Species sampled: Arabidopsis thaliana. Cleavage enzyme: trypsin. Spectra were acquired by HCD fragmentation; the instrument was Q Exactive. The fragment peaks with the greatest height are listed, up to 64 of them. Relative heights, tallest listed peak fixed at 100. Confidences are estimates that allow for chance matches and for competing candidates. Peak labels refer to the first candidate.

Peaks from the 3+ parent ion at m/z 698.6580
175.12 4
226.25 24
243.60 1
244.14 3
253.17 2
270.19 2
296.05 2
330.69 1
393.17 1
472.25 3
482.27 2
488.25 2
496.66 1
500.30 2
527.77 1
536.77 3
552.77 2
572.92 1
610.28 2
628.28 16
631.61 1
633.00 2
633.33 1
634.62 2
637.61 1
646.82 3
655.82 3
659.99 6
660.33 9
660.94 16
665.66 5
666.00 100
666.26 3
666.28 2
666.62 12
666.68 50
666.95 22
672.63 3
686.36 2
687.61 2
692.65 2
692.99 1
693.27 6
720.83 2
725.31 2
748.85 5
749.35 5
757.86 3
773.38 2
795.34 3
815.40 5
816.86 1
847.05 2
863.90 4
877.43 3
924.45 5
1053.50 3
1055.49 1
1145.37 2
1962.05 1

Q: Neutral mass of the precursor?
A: With 1.00728 as the proton mass, (m/z − 1.00728) × 3 = 2092.952 Da.

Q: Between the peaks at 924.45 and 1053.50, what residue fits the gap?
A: The gap is 129.05, which matches glutamate (E), residue mass 129.04.

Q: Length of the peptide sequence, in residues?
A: Its length is 18 residues.

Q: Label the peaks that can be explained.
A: y1 at 175.12; b2 at 270.19; b4 at 482.27; b9 at 924.45; b10 at 1053.50; b12++ at 655.82; b14++ at 748.85; y2-H3PO4 at 244.14; y4-H3PO4 at 500.30; y6-H3PO4 at 686.36; y7-H3PO4 at 815.40; y8-H3PO4++ at 472.25; y9-H3PO4++ at 536.77; y14-H3PO4++ at 757.86; y16-H3PO4++ at 863.90; b2-NH3 at 253.17; b12-H2O++ at 646.82; precursor-H3PO4+++ at 666.00; b14++ 13C at 749.35

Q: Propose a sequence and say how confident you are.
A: LRPDGVGNDEKEADQKS[Phospho]R
How sure: 0.99

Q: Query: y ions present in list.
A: y1.

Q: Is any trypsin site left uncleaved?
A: n = 2; after K11 and K16.

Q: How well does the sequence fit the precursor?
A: The mass error is -0.8 ppm, as the calculated m/z is 698.6586.